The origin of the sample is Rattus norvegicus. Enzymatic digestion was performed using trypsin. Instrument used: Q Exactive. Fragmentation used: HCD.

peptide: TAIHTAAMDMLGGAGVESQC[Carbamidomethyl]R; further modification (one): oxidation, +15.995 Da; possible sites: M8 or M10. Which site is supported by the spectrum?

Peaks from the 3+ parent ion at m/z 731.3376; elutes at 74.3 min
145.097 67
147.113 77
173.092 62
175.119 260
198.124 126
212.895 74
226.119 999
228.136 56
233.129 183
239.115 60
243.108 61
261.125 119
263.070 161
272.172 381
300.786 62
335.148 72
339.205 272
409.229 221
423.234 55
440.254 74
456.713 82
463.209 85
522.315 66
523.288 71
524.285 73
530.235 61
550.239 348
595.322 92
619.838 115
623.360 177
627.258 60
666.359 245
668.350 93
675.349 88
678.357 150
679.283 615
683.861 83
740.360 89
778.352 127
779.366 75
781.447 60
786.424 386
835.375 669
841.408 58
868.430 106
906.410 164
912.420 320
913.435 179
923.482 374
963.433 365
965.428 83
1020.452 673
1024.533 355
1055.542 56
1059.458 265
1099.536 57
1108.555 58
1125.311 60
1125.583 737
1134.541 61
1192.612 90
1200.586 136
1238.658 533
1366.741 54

So it is M10: TAIHTAAMDM[Oxidation]LGGAGVESQC[Carbamidomethyl]R. The evidence from b9++ at 456.713 and b9 at 912.420 fits M10 and not M8.

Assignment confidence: very strong, 98%
Peak annotations: 1020.45 -> y10, 835.38 -> y7, 679.28 -> y5, 963.43 -> y9, 550.24 -> y4, 912.42 -> b9, 1059.46 -> b10, 175.12 -> y1, 666.36 -> b7, 906.41 -> y8, 778.35 -> y6, 595.32 -> b6, 463.21 -> y3, 456.71 -> b9++, 524.29 -> b5, 335.15 -> y2, 145.10 -> a2, 173.09 -> b2, 530.24 -> b10++, 243.11 -> int. GGAG, 228.14 -> int. LGG, 423.23 -> b4